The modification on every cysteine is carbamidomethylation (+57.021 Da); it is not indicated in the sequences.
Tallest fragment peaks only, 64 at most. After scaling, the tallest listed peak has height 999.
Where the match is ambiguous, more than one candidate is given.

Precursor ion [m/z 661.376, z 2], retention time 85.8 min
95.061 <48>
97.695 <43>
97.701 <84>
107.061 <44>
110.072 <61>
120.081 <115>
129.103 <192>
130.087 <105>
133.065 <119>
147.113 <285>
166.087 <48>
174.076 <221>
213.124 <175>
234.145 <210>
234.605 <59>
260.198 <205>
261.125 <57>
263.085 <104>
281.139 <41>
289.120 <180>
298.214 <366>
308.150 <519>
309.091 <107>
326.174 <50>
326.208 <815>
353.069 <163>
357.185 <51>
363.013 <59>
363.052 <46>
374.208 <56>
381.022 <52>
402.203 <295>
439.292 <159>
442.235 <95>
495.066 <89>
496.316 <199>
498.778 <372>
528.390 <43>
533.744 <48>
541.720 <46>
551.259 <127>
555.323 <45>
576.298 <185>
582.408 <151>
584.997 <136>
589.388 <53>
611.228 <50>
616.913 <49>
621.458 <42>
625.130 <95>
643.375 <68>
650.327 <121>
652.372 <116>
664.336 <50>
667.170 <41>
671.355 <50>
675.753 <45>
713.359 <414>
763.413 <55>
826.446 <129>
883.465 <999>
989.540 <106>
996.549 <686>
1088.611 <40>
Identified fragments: y1 (147.113) | y2 (234.145) | y5 (576.298) | y6 (713.359) | y6^2 (357.185) | y7 (826.446) | y8 (883.465) | y8^2 (442.235) | y9 (996.549) | y9^2 (498.778) | y10^2 (555.323) | b2 (213.124) | b3 (326.208) | b4 (439.292) | b5 (496.316) | b9 (989.540) | b10 (1088.611) | y1-18 (129.103) | y1-17 (130.087) | a3 (298.214) | precursor-18^2 (652.372) | immonium H (110.072)
Peptide candidates:
1) [+27.9949]-LAILGIHNEVSK (probable, 90%)
Modifications: formylation on the N-terminus; Explained intensity: 59%; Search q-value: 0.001; Measured neutral mass: 1320.737 Da; Stretches of unproven order: L1-A2, N8-E9

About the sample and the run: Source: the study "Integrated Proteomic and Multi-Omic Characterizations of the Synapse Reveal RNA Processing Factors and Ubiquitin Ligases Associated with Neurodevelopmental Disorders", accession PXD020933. Species in the dataset: Homo sapiens and Mus musculus. Recorded for this sample: material: cortex; genotype: wild type; treatment: immunoprecipitation with anti-CUL3; time: adult; extract: immunoprecipitate. Protein cleavage by trypsin. Fragmentation was carried out by HCD, with Q Exactive as the instrument.